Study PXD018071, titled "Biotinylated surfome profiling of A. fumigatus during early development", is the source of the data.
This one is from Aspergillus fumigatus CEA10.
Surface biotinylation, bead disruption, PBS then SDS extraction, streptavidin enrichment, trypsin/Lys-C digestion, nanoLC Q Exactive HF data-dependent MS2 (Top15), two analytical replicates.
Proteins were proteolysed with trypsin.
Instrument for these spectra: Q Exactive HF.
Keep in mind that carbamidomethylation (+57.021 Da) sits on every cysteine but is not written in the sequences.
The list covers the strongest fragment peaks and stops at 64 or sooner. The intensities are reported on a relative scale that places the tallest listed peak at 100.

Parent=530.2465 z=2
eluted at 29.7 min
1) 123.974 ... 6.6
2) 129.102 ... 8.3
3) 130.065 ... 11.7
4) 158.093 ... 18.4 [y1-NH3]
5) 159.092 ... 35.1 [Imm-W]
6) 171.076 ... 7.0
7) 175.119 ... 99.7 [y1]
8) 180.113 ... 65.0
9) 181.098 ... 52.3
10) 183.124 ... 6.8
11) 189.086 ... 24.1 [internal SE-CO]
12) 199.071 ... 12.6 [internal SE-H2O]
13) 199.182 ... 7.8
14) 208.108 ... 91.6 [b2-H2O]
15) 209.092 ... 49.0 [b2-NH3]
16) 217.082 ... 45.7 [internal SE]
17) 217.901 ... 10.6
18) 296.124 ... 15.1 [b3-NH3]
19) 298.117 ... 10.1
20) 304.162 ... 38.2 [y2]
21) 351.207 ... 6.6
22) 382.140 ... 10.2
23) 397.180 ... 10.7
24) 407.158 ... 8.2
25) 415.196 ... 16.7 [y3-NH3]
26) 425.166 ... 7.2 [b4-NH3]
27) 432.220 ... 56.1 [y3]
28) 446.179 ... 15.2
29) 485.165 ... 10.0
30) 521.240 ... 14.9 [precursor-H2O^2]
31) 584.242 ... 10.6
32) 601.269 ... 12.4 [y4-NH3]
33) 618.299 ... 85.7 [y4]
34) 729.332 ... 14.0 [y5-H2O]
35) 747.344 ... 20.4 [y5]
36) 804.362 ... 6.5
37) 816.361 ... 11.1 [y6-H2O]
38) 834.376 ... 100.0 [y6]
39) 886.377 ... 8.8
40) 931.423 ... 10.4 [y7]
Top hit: QPSEWQER
Estimated probability: 0.99
PTMs: none; Elemental formula: C45H66N14O16; Calculated monoisotopic mass: 1058.4781 Da; Matched intensity: 74%; Bond coverage: 7 of 7; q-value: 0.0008; Organism: Aspergillus fumigatus; Neutral mass: 1058.478 Da